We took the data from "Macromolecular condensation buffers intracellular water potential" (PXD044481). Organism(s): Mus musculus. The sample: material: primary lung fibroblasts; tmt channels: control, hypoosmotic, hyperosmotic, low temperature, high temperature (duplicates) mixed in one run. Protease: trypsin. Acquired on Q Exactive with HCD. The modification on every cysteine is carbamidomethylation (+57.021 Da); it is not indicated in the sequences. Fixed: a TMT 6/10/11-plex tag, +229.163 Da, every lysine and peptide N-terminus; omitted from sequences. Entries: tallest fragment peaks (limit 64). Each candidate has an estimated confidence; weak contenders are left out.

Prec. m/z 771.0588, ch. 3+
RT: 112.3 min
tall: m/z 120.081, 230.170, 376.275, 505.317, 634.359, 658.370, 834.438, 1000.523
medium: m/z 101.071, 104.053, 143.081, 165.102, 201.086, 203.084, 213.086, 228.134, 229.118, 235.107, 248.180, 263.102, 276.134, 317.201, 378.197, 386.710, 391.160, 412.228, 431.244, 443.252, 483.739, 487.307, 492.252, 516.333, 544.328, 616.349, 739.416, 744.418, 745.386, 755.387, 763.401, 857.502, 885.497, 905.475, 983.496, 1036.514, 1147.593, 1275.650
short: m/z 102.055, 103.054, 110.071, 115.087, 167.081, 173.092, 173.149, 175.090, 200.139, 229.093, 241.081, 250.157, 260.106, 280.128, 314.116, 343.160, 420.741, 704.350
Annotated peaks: 101.071 -> imm Q, 102.055 -> imm E, 104.053 -> imm M, 115.087 -> internal AA-CO, 120.081 -> imm F, 143.081 -> internal AA, 173.092 -> internal AE-CO, 175.090 -> internal MA-CO, 200.139 -> internal NL-CO, 201.086 -> internal AE, 203.084 -> internal MA, 228.134 -> internal NL, 229.093 -> internal NN, 229.118 -> internal ID, 230.170 -> whole tag, 235.107 -> internal DF-CO, 260.106 -> internal QM, 263.102 -> internal DF, 276.134 -> internal FQ, 317.201 -> b1, 343.160 -> internal NID, 376.275 -> y1, 391.160 -> internal DFQ, 431.244 -> b2, 487.307 -> y2-H2O, 505.317 -> y2, 516.333 -> a3, 544.328 -> b3, 616.349 -> y3-H2O, 634.359 -> y3, 658.370 -> b4, 745.386 -> y4-H2O, 755.387 -> b5-NH3, 763.401 -> y4, 834.438 -> y5, 857.502 -> a6, 885.497 -> b6, 905.475 -> y6, 983.496 -> b7-NH3, 1000.523 -> b7, 1036.514 -> y7, 1147.593 -> b8, 1275.650 -> b9
Best hit: SNLNNIDFQMAAEEEK
Match probability: 99%
Other possibilities: none found
Modified residues: only the fixed ones
Chemical formula: C93[13C]8H161N23[15N]2O34S
Error: -0.9 ppm
Matched intensity: 85%
Protein: Adenylosuccinate lyase (Adsl, P54822)
Organism: Mus musculus
Neutral mass: 2310.155 Da
Residues the ladder does not order: N5-I6